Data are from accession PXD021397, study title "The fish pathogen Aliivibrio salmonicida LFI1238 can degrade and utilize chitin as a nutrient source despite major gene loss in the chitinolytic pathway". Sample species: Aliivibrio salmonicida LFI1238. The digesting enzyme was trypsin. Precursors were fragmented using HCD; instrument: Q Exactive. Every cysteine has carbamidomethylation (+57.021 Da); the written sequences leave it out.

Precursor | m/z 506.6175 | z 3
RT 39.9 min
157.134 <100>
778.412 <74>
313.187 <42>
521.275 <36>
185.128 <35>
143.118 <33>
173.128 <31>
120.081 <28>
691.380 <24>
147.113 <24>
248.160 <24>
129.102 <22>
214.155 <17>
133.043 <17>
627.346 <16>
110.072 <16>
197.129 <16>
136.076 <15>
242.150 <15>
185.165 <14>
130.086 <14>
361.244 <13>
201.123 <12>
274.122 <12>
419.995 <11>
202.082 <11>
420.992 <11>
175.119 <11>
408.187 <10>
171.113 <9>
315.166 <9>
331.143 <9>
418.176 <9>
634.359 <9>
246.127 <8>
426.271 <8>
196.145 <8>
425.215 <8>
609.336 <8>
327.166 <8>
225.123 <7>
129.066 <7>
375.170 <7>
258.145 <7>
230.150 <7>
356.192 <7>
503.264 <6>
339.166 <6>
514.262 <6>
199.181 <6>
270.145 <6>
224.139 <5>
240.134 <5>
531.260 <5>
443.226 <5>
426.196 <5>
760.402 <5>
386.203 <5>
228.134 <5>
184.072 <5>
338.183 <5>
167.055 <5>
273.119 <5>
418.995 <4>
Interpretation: AIQINSLSGICLTK
Confidence in the match: 0.99
Chemical formula: C65H116N18O21S
Calculated mass: 1516.8283 Da
Precursor mass error: +1.6 ppm
Species: Aliivibrio salmonicida
Fragment matches:
ion	m/z
y1-H2O+	129.102
y1-NH3+	130.086
immonium C(cam)	133.043
internal GI-CO	143.118
y1+	147.113
a2+	157.134
internal GI	171.113
internal SL-CO	173.128
internal NS-H2O	184.072
b2+	185.128
internal SL	201.123
internal NS	202.082
internal IQ-CO	214.155
internal IN	228.134
y2-H2O+	230.150
internal LSG-H2O	240.134
internal IQ	242.150
internal IC-CO	246.127
y2+	248.160
internal LSG	258.145
internal IC	274.122
b3+	313.187
internal INS	315.166
internal GIC	331.143
internal QIN	356.192
y3+	361.244
internal CLT	375.170
internal SGIC	418.176
b4+	426.271
internal QINS	443.226
y4-H2O+	503.264
y4+	521.275
b6-H2O+	609.336
b6+	627.346
y5+	634.359
y6+	691.380
y7-H2O+	760.402
y7+	778.412